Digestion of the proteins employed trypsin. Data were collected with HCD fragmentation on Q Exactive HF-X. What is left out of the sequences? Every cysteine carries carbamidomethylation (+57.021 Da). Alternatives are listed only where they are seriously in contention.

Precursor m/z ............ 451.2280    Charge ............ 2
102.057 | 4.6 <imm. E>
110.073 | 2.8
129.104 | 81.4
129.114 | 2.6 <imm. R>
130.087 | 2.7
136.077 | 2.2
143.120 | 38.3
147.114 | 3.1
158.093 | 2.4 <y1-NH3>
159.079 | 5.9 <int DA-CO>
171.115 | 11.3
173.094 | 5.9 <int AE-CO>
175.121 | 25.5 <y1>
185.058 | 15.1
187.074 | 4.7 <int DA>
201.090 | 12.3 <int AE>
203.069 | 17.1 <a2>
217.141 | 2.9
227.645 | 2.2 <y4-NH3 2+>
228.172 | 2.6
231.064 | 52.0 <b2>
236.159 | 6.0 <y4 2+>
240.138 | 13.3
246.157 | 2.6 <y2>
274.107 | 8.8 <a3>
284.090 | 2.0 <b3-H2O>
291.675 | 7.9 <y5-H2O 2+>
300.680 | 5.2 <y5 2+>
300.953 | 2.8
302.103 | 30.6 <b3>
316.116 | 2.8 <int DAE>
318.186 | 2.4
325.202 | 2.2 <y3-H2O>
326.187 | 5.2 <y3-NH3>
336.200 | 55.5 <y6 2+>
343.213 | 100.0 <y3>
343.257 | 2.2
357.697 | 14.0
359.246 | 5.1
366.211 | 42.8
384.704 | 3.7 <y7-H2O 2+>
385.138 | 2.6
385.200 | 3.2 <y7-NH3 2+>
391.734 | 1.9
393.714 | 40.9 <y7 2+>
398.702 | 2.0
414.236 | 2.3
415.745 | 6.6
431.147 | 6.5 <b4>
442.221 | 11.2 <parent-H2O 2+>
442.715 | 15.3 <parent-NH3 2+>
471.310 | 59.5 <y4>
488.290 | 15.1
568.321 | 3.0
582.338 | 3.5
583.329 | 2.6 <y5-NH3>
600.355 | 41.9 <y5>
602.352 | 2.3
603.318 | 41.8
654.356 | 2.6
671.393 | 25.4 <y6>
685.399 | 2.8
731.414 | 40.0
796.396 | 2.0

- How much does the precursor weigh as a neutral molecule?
  First m/z − 1.00728, then × 2: 900.441 Da.

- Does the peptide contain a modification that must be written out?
  No, none to report.

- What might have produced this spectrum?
  DDAEKPAR 99%

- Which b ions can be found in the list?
  b2, b3 and b4.

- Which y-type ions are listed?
  y1, y2, y3, y4, y5, y6 and y7.

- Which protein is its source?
  Arginine--tRNA ligase (argS, A0AAW8RDA5, Carnobacterium divergens), residues 530 to 537.

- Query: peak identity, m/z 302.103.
  What appears at m/z 302.103 is b3, namely the first 3 residues (DDA), charge 1+.